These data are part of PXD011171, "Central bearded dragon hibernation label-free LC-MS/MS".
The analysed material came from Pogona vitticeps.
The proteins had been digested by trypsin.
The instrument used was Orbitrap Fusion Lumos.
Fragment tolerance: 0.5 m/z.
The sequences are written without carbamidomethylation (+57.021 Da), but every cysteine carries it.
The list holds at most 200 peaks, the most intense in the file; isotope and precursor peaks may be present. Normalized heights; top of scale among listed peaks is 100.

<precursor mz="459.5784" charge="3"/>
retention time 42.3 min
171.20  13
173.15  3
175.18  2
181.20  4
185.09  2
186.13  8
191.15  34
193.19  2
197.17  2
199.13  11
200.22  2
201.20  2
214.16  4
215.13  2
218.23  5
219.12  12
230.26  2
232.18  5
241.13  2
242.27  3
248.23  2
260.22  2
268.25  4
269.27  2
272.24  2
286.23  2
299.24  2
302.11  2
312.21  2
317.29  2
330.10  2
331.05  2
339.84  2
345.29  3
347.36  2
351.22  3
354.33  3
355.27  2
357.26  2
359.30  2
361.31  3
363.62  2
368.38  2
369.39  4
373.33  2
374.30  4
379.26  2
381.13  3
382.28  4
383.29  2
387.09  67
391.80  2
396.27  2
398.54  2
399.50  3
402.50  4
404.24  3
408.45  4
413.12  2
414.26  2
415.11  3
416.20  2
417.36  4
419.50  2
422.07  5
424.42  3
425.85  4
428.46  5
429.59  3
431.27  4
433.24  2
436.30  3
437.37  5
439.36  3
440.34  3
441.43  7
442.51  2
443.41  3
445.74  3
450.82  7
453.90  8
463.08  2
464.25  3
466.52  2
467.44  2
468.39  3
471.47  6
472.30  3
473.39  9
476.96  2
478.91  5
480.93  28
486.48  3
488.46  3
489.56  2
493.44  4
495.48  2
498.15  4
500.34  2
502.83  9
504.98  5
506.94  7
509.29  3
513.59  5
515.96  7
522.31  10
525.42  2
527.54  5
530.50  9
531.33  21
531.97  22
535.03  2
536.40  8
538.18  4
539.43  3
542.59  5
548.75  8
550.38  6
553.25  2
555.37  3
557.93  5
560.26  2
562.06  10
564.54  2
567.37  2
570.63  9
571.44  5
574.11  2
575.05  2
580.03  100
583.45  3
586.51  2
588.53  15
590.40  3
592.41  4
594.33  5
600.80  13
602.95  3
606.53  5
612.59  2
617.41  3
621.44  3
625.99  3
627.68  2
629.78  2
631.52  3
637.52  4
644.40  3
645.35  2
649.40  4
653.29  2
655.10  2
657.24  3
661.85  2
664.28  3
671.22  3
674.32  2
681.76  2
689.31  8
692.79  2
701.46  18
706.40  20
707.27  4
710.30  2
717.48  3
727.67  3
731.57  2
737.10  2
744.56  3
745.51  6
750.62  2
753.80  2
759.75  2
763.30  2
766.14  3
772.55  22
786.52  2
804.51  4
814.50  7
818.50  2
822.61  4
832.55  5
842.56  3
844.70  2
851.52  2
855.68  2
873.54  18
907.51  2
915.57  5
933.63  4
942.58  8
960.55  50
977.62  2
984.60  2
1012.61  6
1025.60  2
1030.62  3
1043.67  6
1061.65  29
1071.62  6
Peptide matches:
1) SMPTSTALDRVAK: near certain
Modifications: none
Molecular formula: C57H101N17O20S
Theoretical neutral mass: 1375.7129 Da
Precursor error: +0.3 ppm
Share of listed intensity explained: 37%
Bonds covered: 10 of 12
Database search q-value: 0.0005
Measured neutral mass: 1375.713 Da
Interpreted peaks:
mz,ion
580.03,y11(2+)
387.09,y7(2+) or y11(3+)
960.55,y9
191.15,a2
1061.65,y10
480.93,y9(2+)
772.55,y7
873.54,y8
701.46,y6
588.53,y5
219.12,b2
473.39,y4
453.90,p-H2O(3+)
218.23,y2
317.29,y3